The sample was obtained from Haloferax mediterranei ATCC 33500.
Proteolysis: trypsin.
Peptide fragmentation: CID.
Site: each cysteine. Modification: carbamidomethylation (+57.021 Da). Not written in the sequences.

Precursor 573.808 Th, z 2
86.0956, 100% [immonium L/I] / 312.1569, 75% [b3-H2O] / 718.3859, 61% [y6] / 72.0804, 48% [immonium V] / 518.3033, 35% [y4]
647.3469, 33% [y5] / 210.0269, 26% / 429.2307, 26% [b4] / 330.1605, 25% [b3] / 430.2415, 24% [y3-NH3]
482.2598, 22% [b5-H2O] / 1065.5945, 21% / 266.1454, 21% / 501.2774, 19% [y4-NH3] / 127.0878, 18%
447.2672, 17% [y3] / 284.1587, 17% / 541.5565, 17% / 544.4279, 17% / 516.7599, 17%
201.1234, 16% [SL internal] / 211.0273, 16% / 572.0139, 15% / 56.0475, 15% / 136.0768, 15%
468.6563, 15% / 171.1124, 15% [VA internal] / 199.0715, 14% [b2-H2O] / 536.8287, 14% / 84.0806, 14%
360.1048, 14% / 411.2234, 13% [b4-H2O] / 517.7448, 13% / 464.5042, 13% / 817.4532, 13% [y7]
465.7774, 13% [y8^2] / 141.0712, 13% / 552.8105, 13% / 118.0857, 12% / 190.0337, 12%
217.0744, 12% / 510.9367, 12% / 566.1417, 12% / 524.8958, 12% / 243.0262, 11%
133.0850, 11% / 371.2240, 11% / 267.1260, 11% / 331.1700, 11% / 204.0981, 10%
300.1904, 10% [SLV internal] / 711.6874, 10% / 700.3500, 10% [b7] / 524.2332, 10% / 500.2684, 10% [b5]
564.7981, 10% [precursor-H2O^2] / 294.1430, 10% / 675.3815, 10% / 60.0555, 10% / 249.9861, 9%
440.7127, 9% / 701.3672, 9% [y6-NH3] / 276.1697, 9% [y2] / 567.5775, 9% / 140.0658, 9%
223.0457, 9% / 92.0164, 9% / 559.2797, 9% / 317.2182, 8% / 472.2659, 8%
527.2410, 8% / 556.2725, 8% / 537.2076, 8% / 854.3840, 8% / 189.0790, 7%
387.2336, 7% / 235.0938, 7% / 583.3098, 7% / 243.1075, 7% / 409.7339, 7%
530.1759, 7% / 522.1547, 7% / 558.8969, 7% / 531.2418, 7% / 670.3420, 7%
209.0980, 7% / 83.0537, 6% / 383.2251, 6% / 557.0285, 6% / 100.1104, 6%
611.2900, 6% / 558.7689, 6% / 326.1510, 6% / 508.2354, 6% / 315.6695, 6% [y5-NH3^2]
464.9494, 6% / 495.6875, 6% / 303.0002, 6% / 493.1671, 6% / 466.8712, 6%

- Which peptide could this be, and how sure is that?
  {"ESLVAEAK[+43.0058]TR": "strong"}